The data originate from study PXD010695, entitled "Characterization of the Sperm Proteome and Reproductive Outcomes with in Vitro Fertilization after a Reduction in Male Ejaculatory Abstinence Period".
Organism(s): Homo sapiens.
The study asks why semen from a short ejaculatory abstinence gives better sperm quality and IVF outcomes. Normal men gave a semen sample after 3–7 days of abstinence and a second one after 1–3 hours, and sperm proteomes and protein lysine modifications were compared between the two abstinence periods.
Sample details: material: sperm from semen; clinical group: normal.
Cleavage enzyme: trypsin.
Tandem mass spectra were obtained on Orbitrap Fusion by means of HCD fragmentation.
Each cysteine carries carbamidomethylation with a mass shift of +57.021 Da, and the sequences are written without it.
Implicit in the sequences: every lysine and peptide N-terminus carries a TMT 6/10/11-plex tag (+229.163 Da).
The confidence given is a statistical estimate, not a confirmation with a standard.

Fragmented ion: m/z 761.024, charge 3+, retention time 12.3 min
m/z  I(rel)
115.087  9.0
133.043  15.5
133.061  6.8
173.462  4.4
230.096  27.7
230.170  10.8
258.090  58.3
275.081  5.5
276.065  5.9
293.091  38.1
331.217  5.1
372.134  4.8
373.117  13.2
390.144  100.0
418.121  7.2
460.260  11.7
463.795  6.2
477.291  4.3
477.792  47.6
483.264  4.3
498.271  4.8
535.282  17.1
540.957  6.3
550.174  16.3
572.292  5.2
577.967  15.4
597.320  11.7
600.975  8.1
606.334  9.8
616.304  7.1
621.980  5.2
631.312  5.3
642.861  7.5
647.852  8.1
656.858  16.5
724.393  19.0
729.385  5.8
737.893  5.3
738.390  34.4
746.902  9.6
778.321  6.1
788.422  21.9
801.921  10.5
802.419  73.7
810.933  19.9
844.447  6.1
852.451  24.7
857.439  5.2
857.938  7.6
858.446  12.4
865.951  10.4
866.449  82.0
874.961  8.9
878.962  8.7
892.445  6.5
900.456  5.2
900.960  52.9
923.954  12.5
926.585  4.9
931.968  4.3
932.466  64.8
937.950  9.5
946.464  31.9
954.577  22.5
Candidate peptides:
1) TEHKPCTYQQCPCN	99%
Modifications: only the fixed ones
Elemental formula: C89[13C]8H151N25[15N]2O30S3
Monoisotopic mass: 2280.0491 Da
Share of listed intensity explained: 64%
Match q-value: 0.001
Species: Homo sapiens
Precursor neutral mass: 2280.050 Da
Termini: one end was not made by the enzyme
Annotated peaks: 133.043 -> Imm-C(cam), 133.061 -> y1, 230.096 -> int. PC-CO, 230.170 -> intact tag, 258.090 -> int. PC, 275.081 -> y2-H2O, 276.065 -> y2-NH3, 293.091 -> y2, 331.217 -> b1, 372.134 -> y3-H2O, 373.117 -> y3-NH3, 390.144 -> y3, 418.121 -> int. CPC, 460.260 -> b2, 477.792 -> b4^2, 550.174 -> y4, 597.320 -> b3, 606.334 -> b6^2, 647.852 -> b7-H2O^2, 656.858 -> b7^2, 729.385 -> b8-H2O^2, 738.390 -> b8^2, 778.321 -> int. PCTYQQ, 802.419 -> b9^2, 857.439 -> b10-H2O^2, 857.938 -> b10-NH3^2, 858.446 -> b10-NH3^2 isotope, 866.449 -> b10^2, 926.585 -> a4, 937.950 -> b11-NH3^2, 946.464 -> b11^2, 954.577 -> b4